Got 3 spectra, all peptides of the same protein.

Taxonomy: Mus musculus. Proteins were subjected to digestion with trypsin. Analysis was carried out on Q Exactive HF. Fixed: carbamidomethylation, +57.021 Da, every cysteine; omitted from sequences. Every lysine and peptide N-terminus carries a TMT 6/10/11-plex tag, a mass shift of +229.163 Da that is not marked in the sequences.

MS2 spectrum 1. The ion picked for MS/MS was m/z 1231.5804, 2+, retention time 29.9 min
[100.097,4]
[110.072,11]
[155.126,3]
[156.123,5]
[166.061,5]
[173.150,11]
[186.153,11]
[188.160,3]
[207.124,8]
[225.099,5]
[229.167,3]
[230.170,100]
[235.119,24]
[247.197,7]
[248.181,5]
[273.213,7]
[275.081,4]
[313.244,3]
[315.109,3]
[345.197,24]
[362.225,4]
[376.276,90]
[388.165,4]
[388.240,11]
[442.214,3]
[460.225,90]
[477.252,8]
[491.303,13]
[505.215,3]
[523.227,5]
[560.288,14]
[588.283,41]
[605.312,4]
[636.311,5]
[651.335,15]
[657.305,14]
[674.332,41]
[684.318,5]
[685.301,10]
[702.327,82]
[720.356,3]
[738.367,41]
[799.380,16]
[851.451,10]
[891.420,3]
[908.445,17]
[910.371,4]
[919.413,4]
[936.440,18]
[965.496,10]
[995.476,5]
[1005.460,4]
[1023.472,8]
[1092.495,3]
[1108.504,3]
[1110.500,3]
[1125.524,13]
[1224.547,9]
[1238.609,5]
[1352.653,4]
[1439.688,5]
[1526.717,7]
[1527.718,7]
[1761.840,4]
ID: DDQNPHSSNICNISCDK (firm)
Peak labels:
  230.170 intact tag
  376.276 y1
  460.225 b2
  702.327 b4
  588.283 b3
  674.332 a4
  738.367 y4
  345.197 b1
  235.119 int PH
  936.440 b6
  908.445 a6
  799.380 b5
  651.335 y3
  560.288 a3
  491.303 y2
  1125.524 y7
  110.072 imm H
  965.496 y6
  685.301 b4-NH3
  851.451 y5
  1224.547 b9
  1023.472 b7
  207.124 int PH-CO
  1527.718 y11+i
  1526.717 y11
  995.476 a7
  523.227 int PHSSN
  684.318 b4-H2O
  636.311 int PHSSNI
  1439.688 y10
  225.099 int HS
  1238.609 y8
  388.165 int NIC
  1005.460 b7-H2O
  919.413 b6-NH3
  275.081 int CN
  1352.653 y9
  1110.500 b8
  720.356 y4-H2O
  1108.504 y7-NH3
  1092.495 b8-H2O
  442.214 b2-H2O

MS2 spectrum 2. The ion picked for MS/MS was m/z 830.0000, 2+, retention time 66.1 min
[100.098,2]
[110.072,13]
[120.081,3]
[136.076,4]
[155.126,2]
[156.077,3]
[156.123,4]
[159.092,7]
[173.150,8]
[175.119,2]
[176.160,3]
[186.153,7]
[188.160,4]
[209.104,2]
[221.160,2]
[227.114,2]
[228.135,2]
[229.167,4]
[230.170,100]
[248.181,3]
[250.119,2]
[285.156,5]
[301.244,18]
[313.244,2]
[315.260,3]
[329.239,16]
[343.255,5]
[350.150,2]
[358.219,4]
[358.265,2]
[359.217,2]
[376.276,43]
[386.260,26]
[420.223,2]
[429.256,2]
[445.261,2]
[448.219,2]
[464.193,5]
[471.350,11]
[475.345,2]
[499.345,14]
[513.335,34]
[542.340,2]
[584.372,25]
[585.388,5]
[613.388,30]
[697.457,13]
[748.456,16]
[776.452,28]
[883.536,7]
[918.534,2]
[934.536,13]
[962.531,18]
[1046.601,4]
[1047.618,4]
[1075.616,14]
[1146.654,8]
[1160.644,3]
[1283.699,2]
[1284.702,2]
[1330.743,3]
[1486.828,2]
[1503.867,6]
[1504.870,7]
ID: VGINYWLAHK (firm)
Peak labels:
  230.170 intact tag
  376.276 y1
  513.335 y2
  613.388 b4
  776.452 b5
  386.260 b2
  584.372 y3
  301.244 a1
  962.531 b6
  329.239 b1
  748.456 a5
  1075.616 b7
  499.345 b3
  697.457 y4
  110.072 imm H
  934.536 a6
  471.350 a3
  1146.654 b8
  883.536 y5
  159.092 imm W
  585.388 a4
  464.193 int NYW
  285.156 int GIN
  1047.618 a7
  1046.601 y6
  136.076 imm Y
  1330.743 y9
  1160.644 y7
  350.150 int YW
  448.219 int GINY
  358.265 a2
  209.104 int AH
  228.135 int IN

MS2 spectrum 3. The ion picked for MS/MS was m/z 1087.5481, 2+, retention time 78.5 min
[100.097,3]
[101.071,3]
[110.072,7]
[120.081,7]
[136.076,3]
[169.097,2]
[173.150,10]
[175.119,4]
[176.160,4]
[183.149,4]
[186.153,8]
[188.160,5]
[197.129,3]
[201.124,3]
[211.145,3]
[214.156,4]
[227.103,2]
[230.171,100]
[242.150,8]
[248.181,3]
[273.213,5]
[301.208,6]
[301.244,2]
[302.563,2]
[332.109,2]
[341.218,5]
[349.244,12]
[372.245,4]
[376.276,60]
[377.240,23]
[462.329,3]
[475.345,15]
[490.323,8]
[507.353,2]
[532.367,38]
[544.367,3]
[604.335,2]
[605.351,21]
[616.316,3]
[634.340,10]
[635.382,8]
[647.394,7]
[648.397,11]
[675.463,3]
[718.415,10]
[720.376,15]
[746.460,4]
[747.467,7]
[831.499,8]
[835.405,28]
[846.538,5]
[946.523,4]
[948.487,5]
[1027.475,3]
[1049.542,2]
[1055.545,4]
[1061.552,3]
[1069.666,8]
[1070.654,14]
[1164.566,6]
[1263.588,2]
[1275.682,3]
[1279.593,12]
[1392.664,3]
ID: FLDDDLTDDIM(ox)CVK (firm)
Peak labels:
  230.171 intact tag
  376.276 y1
  835.405 b5
  377.240 b1
  605.351 b3
  475.345 y2
  720.376 b4
  349.244 a1
  1279.593 b9
  718.415 y4-CH4SO
  635.382 y3
  490.323 b2
  831.499 y5-CH4SO
  120.081 imm F
  1164.566 b8
  948.487 b6
  1055.545 precursor-CH4SO²⁺
  946.523 y6-CH4SO
  1392.664 b10
  462.329 a2
  1275.682 y9-CH4SO
  1061.552 y7-CH4SO
  1049.542 b7
  332.109 int TDD

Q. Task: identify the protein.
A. Alpha-lactalbumin (LALBA, P00711, Bos taurus).

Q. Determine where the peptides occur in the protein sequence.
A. DDQNPHSSNICNISCDK (82-98), FLDDDLTDDIMCVK (99-112), VGINYWLAHK (118-127).

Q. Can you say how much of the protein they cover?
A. A total of 41 of 142 residues (29%).